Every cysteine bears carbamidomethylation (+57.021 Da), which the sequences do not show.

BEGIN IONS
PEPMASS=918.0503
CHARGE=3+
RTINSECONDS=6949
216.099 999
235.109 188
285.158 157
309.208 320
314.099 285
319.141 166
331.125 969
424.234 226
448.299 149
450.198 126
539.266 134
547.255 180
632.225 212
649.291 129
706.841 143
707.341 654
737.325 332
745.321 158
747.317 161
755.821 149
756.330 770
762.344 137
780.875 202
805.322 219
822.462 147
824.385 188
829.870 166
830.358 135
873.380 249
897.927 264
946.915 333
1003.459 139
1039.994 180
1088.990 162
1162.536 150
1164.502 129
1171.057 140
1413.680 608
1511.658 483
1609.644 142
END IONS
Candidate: SQDFGNLFSFPSYS[Phospho]QK[Label:2H(4)]S[Phospho]EDDSAK[Label:2H(4)], 80% / SQDFGNLFSFPS[Phospho]YSQK[Label:2H(4)]S[Phospho]EDDSAK[Label:2H(4)], 10%
Protein match: DNA topoisomerase 2-beta (TOP2B, Q02880)
Residues: 1441-1463
Organism: Homo sapiens
Measured neutral mass: 2751.129 Da
Fragment assignments (best match): y3 (309.21), y4 (424.23), y5 (539.27), y13 (1609.64), y13^2 (805.32), b2 (216.10), b3 (331.13), b7 (762.34), y7-98 (737.33), y10-98 (1164.50), y13-98 (1511.66), y13-98^2 (756.33), y14-98^2 (829.87), y15-98^2 (873.38), y16-98^2 (946.92), y17-98^2 (1003.46), y19-98^2 (1088.99), y20-98^2 (1162.54), b3-17 (314.10), b6-17 (632.23), b7-17 (745.32), FS internal (235.11), GNL internal (285.16), FGN internal (319.14)

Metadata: Taxon: Homo sapiens. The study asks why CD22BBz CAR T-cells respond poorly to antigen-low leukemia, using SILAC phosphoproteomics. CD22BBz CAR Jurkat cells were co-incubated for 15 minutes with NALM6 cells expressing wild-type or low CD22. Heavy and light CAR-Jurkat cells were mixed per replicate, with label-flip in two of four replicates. Experimental condition: strain: Jurkat (CD22BBz CAR clone) co-incubated with NALM6; material: cells; time: 15 min co-incubation; extract: phosphopeptides (TiO2 and Fe-NTA enrichment); fraction: high pH fraction 11. The digesting enzyme was trypsin. MS instrument: Q Exactive HF-X | fragmentation: HCD.